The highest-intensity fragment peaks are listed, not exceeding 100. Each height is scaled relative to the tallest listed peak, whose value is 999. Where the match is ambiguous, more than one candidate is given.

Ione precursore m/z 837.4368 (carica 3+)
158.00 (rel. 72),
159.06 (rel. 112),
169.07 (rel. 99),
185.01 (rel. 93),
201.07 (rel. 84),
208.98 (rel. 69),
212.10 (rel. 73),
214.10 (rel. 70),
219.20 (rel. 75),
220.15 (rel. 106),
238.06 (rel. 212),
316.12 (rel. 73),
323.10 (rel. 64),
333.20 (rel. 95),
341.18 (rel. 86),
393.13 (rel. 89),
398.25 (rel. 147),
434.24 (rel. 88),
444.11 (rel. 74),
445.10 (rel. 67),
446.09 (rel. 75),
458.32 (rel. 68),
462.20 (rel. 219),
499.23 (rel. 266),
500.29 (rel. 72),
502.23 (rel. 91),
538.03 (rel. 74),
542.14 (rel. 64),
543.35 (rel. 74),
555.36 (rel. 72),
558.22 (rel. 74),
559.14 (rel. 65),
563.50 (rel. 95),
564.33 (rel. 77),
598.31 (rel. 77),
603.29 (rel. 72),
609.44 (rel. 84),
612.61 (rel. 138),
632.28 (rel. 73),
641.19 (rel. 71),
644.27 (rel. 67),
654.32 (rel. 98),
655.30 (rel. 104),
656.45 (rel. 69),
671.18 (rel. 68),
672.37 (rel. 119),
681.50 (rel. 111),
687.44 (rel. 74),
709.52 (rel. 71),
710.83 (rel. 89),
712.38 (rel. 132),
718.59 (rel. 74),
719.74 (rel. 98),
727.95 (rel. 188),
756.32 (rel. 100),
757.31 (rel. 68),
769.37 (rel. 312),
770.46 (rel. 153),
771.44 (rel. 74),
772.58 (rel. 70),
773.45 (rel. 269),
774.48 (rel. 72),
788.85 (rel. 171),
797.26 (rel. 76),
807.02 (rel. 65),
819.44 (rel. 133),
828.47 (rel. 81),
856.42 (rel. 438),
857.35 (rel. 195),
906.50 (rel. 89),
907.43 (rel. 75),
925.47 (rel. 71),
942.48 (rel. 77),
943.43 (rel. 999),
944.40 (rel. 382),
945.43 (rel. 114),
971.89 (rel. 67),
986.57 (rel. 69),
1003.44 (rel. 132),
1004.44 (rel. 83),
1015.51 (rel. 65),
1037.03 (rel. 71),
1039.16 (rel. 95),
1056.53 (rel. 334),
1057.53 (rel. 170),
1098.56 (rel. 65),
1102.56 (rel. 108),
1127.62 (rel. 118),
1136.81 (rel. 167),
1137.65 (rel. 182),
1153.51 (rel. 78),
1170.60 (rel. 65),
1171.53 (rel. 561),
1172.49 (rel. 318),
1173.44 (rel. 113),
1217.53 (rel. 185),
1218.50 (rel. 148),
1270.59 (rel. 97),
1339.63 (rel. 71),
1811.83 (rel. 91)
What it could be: {"K(+8.01)TPVK(+8.01)EPNSENVDISSGGGVTGWK(+8.01)": 0.99}
Modified residues: a heavy SILAC label on K1, a heavy SILAC label on K5 and a heavy SILAC label on K24
Chemical formula: C89[13C]18H172N24[15N]6O38
Calculated mass: 2509.2875 Da
Intensity explained: 49%
Taxon: Homo sapiens
Neutral mass: 2509.289 Da
Stretches of unproven order: K1-T2, P3-V4, K5-E6, P7-N11, W23-K24
Fragment annotation: 341.18 (y2+) | 398.25 (y3+) | 499.23 (y4+) | 598.31 (y5+) | 655.30 (y6+) | 712.38 (y7+) | 769.37 (y8+) | 856.42 (y9+) | 943.43 (y10+) | 1056.53 (y11+) | 1171.53 (y12+) | 1270.59 (y13+) | 1811.83 (y18+) | 906.50 (y18++) | 1039.16 (y20++) | 238.06 (b2+) | 434.24 (b4+) | 1339.63 (b12+) | 727.95 (b13++) | 323.10 (y2-H2O+) | 925.47 (y10-H2O+) | 1153.51 (y12-H2O+) | 220.15 (b2-H2O+) | 1098.56 (a10+) | 159.06 (immonium W) | 500.29 (y4+ isotope) | 770.46 (y8+ isotope) | 857.35 (y9+ isotope) | 944.40 (y10+ isotope) | 1057.53 (y11+ isotope) | 1172.49 (y12+ isotope)

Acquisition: Sample from Homo sapiens. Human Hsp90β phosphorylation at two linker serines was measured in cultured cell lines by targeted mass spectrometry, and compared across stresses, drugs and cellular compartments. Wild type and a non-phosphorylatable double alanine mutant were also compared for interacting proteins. Data were collected on Orbitrap Fusion. Fragment masses are of low resolution, good to about 0.5 m/z.